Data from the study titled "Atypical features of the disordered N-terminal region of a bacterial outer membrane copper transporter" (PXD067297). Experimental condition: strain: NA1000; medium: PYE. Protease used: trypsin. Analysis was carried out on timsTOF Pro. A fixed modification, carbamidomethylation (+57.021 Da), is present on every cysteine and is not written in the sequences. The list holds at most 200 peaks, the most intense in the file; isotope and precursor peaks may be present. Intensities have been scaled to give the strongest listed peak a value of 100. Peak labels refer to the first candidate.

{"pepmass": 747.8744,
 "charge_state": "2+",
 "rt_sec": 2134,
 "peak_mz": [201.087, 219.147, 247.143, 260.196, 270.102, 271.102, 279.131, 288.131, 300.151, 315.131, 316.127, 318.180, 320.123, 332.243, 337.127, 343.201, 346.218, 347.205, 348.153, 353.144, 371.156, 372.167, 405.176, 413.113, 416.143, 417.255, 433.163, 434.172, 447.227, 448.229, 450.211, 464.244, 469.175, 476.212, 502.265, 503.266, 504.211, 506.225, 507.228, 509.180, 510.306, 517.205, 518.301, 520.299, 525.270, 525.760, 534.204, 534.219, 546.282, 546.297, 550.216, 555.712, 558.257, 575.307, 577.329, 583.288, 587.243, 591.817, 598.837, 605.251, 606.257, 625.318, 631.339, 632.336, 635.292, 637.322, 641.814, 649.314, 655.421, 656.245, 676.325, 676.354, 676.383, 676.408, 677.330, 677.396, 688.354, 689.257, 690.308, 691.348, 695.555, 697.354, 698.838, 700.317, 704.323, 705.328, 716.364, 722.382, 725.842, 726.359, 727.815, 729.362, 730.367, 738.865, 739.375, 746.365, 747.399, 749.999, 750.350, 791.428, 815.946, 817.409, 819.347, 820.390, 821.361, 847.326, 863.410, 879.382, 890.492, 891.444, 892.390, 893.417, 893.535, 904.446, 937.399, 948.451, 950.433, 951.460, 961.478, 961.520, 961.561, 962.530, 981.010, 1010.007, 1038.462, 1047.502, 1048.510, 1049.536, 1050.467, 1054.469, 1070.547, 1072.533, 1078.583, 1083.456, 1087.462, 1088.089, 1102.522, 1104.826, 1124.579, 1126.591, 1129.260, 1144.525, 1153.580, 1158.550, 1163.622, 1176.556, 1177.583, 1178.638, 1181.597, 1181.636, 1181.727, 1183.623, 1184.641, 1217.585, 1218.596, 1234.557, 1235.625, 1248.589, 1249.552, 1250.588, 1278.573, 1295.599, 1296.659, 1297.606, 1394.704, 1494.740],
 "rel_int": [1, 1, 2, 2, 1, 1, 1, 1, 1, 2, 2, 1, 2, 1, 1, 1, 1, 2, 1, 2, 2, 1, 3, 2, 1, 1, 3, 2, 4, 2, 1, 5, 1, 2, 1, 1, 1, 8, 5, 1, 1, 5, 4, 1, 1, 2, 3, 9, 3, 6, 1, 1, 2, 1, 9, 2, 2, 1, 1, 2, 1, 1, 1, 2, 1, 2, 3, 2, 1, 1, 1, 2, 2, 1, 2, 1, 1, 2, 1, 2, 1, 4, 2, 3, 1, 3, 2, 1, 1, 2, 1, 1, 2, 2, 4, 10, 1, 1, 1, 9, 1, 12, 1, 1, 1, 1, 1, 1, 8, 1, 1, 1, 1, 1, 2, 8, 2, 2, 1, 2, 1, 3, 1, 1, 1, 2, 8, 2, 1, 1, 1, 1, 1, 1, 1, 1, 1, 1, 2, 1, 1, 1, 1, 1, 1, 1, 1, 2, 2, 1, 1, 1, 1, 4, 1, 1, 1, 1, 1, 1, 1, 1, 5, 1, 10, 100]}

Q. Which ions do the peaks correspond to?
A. 353.144: b4-H2O; 371.156: b4; 447.227: y4-NH3; 448.229: y4-NH3 isotope; 464.244: y4; 504.211: int PDGYA; 506.225: a5; 507.228: a5 isotope; 534.219: b5; 577.329: y5; 587.243: b6-H2O; 605.251: b6; 606.257: b6 isotope; 676.325: a7; 676.408: y6; 688.354: y13-H2O^2+; 697.354: y13^2+; 704.323: b7; 738.865: precursor-H2O^2+; 739.375: precursor-NH3^2+; 791.428: y7; 819.347: b8; 890.492: y8; 961.520: y9; 1124.579: y10; 1163.622: y11-H2O; 1181.597: y11; 1296.659: y12; 1494.740: precursor

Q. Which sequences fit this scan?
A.
1. TPDGYAVDVLTTSR | 99%
Probably co-isolated: VFAEVMADNDAALK, 2+, precursor 747.37. Ions: 247.143: b2; 260.196: y2; 318.180: b3; 631.339: y6; 677.330: b6; 746.365: y7; 1176.556: y11